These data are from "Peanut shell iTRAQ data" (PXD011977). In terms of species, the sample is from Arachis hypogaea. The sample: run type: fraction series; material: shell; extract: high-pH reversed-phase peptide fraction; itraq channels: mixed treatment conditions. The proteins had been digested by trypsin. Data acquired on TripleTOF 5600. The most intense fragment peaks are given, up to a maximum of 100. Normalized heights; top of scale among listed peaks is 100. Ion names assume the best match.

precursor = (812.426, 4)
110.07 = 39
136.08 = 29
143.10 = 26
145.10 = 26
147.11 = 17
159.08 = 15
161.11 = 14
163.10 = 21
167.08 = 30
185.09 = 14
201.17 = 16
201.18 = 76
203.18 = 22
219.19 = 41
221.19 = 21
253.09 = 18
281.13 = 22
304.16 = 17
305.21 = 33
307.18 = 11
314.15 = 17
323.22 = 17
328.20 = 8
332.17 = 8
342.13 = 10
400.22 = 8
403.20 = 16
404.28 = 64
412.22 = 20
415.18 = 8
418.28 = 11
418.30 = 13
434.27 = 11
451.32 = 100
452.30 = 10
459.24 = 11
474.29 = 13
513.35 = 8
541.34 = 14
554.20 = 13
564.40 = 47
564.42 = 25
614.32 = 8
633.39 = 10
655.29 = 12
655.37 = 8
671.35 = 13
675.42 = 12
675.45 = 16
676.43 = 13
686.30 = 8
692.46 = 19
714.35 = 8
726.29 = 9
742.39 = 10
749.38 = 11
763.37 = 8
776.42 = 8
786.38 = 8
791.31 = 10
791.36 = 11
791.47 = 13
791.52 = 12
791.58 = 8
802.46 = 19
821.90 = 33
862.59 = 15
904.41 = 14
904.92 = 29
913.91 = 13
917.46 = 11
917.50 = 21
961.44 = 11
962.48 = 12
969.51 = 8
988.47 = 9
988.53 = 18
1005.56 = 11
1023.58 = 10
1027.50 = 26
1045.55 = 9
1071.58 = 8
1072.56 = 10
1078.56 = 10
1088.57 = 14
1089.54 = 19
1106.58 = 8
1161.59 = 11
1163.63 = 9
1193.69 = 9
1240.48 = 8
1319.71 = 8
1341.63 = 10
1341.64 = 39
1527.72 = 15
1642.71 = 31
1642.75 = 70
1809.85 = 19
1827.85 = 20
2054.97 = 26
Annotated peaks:
451.32 → y1
564.40 → y2
692.46 → y3
791.52 → y4
404.28 → b1
541.34 → b2
655.37 → b3
802.46 → b4
917.46 → b5
459.24 → b5²⁺
988.53 → b6
1341.64 → b9
1527.72 → b10
1642.75 → b11
913.91 → b13²⁺
1027.50 → b15²⁺
675.45 → y3-NH3
1072.56 → b7-NH3
904.92 → b13-H2O²⁺
961.44 → b14-H2O²⁺
513.35 → a2
403.20 → int PSFA
110.07 → imm(H)
305.21 → cleaved tag
Likeliest peptide: [+304.2054]-VHNFDATHDWDPSINPSFAVQLK[+304.2054]
Match probability: 99%
Runners-up: nothing close
PTMs: an iTRAQ 8-plex tag on the N-terminus and an iTRAQ 8-plex tag on K23
Elemental formula: C134[13C]14H220N38[15N]2O42
Bonds covered: 15 of 22
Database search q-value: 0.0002
Source protein: Peroxidase (Ahy_Scaffold1g107154, A0A444WUN0)
Residues: 202-224
Taxon: Arachis hypogaea
Order taken from the database: T7-D9, P12-S13, I14-N15, P16-A19